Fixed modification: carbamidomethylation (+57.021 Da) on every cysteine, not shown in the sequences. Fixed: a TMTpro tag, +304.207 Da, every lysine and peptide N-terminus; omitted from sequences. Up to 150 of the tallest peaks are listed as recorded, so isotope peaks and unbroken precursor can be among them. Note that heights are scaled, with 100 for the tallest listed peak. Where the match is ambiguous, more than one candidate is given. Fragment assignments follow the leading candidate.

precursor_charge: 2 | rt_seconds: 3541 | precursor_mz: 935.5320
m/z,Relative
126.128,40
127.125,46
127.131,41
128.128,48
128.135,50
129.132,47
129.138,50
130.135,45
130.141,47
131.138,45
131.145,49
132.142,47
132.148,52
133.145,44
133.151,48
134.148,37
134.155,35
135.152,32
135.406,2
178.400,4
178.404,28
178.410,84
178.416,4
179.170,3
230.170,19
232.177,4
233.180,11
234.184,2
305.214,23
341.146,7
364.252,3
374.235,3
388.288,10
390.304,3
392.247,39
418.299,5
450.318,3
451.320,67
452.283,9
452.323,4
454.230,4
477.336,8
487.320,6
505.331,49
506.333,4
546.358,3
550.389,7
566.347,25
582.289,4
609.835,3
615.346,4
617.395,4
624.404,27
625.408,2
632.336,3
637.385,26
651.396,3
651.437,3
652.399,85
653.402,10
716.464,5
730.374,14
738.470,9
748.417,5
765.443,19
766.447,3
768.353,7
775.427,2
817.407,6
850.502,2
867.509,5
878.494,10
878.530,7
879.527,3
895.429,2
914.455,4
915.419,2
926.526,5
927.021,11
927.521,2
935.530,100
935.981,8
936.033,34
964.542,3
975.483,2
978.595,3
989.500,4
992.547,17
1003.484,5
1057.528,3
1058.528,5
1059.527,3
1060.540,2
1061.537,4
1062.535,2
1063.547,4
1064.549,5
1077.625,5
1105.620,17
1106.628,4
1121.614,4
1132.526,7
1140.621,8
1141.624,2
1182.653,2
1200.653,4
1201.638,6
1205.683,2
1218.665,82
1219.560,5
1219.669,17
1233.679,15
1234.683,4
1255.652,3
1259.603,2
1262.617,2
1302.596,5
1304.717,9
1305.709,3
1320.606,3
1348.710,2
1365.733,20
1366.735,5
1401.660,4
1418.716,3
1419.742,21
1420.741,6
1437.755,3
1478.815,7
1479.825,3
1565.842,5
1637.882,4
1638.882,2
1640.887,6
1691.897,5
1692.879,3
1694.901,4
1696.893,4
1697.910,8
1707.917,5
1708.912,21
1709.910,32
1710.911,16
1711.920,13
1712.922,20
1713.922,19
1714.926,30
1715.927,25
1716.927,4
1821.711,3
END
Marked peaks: y1 = 451.320; y2 = 566.347; y3 = 637.385; y4 = 765.443; y5 = 878.530; y7 = 1121.614; y8 = 1218.665; y8(2+) = 609.835; y9 = 1365.733; y10 = 1478.815; b1 = 392.247; b2 = 505.331; b3 = 652.399; b5 = 878.494; b7 = 1105.620; b8 = 1233.679; b9 = 1304.717; b10 = 1419.742; y4-17 = 748.417; y8-18 = 1200.653; y8-17 = 1201.638; y9-17 = 1348.710; b2-18 = 487.320; a1 = 364.252; a2 = 477.336; a3 = 624.404; a5 = 850.502; a7 = 1077.625; a8 = 1205.683; precursor-18(2+) = 926.526; precursor-17(2+) = 927.021; precursor(2+) = 935.530; internal PEN = 341.146; internal PENL = 454.230; internal PENLQ = 582.289; intact tag = 305.214; tag reporter = 126.128; tag reporter = 127.125; tag reporter = 127.131; tag reporter = 128.128; tag reporter = 128.135; tag reporter = 129.132; tag reporter = 129.138; tag reporter = 130.135; tag reporter = 130.141; tag reporter = 131.138; tag reporter = 131.145; tag reporter = 132.142; tag reporter = 132.148; tag reporter = 133.145; tag reporter = 133.151; tag reporter = 134.148; tag reporter = 134.155; tag reporter = 135.152; y1 isotope = 452.323; b2 isotope = 506.333; a3 isotope = 625.408; b3 isotope = 653.402; y4 isotope = 766.447; y5 isotope = 879.527; precursor-17(2+) isotope = 927.521; precursor(2+) isotope = 936.033; b7 isotope = 1106.628; y8 isotope = 1219.669; b8 isotope = 1234.683; b9 isotope = 1305.709; y9 isotope = 1366.735; b10 isotope = 1420.741; y10 isotope = 1479.825
Candidate: SLFPENLQADK
Confidence: very strong, 99%
Elemental formula: C72[13C]14H138N16[15N]4O25
Calculated mass: 1869.0493 Da
Precursor error: +0.1 ppm
Matched intensity: 72%
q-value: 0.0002
From protein: Unconventional myosin-Ie (MYO1E, Q12965)
Location: 544-554
Protein's organism: Homo sapiens
Observed mass: 1869.049 Da

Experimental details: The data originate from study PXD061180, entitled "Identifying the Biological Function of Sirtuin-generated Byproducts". The sample material stems from Homo sapiens. The sample: strain: HCT116; material: cell lysate; extract: soluble fraction after 48-58 °C heat gradient; multiplexed treatments: water control, O-acetyl-ADP-ribose, ADP-ribose, nicotinamide, NAD, AMP (1 mM each). The digest was prepared with trypsin. Setup: Orbitrap Fusion Lumos, HCD.